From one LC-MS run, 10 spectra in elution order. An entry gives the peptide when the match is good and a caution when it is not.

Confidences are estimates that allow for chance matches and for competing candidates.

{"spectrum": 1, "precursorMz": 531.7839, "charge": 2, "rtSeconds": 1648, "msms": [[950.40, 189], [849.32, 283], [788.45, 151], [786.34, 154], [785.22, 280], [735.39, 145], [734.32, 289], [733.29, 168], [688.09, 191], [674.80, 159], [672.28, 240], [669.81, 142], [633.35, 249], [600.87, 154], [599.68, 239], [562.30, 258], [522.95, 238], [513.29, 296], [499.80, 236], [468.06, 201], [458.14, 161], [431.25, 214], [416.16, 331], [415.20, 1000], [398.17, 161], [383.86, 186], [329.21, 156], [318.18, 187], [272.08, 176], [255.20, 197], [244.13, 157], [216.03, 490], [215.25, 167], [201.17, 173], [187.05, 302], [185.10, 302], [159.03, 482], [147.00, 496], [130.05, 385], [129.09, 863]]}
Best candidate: TGGLTAFPGNK 0.99
Assigned peaks: 147.00 (y1); 318.18 (y3); 415.20 (y4); 562.30 (y5); 633.35 (y6); 734.32 (y7); 159.03 (b2); 216.03 (b3); 329.21 (b4); 129.09 (y1-H2O); 244.13 (y2-NH3); 398.17 (y4-NH3); 522.95 (precursor-H2O++); 416.16 (y4 13C); 735.39 (y7 13C)

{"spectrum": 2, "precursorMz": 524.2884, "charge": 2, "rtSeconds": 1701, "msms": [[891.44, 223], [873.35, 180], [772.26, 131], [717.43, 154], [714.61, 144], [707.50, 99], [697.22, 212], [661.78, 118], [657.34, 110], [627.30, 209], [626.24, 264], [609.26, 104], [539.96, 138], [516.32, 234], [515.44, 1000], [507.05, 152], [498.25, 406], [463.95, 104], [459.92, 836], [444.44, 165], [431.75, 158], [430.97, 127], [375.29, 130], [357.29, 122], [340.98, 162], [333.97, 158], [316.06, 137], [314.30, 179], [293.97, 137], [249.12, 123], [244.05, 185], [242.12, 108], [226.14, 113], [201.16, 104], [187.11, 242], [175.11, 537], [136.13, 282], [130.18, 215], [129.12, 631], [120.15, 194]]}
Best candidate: none found

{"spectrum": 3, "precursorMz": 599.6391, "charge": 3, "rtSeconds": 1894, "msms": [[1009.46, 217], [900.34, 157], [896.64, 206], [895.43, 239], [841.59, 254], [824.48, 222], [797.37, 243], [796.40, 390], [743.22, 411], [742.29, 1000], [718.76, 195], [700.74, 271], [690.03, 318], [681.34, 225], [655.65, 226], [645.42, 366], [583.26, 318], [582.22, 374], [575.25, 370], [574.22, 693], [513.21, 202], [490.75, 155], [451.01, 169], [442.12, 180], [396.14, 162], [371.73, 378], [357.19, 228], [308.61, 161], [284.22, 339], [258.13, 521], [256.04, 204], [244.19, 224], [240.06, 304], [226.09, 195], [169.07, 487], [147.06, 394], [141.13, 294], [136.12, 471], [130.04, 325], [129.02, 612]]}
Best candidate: STSVPASTGPAVPAPTDNK 0.90
Assigned peaks: 147.06 (y1); 574.22 (y5); 645.42 (y6); 742.29 (y7); 371.73 (y7++); 841.59 (y8); 1009.46 (y10); 129.02 (y1-H2O); 895.43 (y9-NH3); 743.22 (y7 13C)

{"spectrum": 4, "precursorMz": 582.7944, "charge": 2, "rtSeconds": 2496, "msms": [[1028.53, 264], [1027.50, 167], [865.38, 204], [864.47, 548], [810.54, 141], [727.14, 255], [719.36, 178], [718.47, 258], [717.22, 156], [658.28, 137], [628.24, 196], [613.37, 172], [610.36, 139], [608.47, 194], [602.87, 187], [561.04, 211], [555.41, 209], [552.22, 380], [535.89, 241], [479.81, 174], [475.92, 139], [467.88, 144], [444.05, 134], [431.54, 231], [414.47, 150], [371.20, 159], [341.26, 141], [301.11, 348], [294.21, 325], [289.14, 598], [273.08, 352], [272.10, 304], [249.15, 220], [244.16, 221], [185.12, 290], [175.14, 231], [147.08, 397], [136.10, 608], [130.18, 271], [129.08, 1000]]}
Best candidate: unknown

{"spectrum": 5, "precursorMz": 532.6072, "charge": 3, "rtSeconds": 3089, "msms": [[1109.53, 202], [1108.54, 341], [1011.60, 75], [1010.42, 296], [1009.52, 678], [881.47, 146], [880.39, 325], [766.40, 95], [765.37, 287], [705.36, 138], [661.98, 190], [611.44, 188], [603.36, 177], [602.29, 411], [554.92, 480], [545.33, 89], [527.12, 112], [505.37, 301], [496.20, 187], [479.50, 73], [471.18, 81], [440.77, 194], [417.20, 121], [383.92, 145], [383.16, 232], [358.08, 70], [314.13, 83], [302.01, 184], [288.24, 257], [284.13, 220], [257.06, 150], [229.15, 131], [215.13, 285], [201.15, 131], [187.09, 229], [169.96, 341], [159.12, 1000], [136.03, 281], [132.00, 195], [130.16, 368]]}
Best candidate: WSTLVEDYGKELR 0.99
Assigned peaks: 288.24 (y2); 417.20 (y3); 545.33 (y4); 602.29 (y5); 765.37 (y6); 383.16 (y6++); 880.39 (y7); 440.77 (y7++); 1009.52 (y8); 505.37 (y8++); 1108.54 (y9); 554.92 (y9++); 611.44 (y10++); 661.98 (y11++); 705.36 (y12++); 496.20 (y8-H2O++); 358.08 (b3-NH3); 136.03 (Imm-Y); 159.12 (Imm-W); 603.36 (y5 13C); 766.40 (y6 13C); 881.47 (y7 13C); 1010.42 (y8 13C); 1109.53 (y9 13C)

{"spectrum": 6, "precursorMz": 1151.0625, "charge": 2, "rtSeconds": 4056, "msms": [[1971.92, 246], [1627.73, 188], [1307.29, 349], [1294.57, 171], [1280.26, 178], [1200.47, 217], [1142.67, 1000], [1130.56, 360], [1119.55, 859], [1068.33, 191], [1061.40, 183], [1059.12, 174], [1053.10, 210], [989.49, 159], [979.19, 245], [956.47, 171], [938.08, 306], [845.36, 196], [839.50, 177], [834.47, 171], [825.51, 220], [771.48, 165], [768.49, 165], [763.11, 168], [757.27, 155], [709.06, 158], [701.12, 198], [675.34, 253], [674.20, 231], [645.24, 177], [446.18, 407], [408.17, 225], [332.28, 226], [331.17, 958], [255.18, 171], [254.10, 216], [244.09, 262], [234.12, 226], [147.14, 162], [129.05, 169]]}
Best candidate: RPGAVLESGCMVAQLDLDDPSK 0.90
Assigned peaks: 147.14 (y1); 234.12 (y2); 331.17 (y3); 446.18 (y4); 674.20 (y6); 254.10 (b2); 1627.73 (b16); 845.36 (y16-H2O++); 839.50 (a9); 129.05 (a1 or y1-H2O); 1200.47 (y11 or b12)

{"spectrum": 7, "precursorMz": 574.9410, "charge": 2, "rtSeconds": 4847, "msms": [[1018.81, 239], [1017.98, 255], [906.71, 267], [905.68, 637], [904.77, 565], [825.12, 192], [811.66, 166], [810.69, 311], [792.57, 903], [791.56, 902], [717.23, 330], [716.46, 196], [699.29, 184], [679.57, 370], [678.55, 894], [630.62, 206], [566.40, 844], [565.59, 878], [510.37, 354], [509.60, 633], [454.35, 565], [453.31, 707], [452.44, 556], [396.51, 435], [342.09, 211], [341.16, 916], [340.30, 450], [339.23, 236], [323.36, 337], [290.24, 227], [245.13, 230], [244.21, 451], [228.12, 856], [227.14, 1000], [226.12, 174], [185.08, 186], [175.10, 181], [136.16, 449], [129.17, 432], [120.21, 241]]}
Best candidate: no confident match

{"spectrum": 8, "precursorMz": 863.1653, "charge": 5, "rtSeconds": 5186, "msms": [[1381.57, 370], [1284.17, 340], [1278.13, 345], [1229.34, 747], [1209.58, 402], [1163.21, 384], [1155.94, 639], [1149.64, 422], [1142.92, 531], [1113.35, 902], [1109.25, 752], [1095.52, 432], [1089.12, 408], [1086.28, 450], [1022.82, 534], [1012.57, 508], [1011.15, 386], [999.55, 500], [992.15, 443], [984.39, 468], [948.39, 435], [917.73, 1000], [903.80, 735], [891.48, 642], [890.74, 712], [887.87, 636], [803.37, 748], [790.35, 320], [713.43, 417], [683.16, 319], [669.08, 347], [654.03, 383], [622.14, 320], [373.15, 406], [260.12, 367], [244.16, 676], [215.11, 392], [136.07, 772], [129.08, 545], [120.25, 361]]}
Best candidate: unidentified

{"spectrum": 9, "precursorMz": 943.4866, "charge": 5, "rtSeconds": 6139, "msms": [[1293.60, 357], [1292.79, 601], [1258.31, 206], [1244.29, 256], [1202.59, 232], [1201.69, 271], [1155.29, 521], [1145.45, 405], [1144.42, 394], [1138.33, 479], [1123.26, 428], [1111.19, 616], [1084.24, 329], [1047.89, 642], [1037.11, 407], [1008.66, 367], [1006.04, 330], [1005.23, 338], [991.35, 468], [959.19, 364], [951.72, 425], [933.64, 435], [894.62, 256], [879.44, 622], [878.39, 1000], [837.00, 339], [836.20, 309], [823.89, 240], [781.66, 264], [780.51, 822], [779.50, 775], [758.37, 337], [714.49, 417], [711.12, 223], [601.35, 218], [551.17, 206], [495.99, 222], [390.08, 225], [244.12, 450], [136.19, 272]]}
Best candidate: none found

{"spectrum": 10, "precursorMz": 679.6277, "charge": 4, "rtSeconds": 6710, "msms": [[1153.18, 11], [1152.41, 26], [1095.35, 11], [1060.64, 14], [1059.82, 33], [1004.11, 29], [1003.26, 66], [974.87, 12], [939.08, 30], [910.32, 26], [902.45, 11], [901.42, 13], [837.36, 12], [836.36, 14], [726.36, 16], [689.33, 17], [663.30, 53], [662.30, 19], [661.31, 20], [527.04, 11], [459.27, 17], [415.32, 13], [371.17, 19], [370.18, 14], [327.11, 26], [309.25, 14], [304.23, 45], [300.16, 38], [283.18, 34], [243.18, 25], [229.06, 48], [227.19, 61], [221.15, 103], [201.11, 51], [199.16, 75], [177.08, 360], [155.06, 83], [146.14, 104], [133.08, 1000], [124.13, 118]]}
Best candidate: not identified

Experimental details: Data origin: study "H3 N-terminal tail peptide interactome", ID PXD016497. The sample was sourced from Xenopus laevis. Experimental condition: material: egg extract; extract: biotinylated H3.3 N-terminal tail peptide pull-down, streptavidin beads. Peptides were generated by digestion with trypsin. Data were collected with HCD fragmentation on Orbitrap Fusion. Fragment m/z values are accurate only to about 0.5.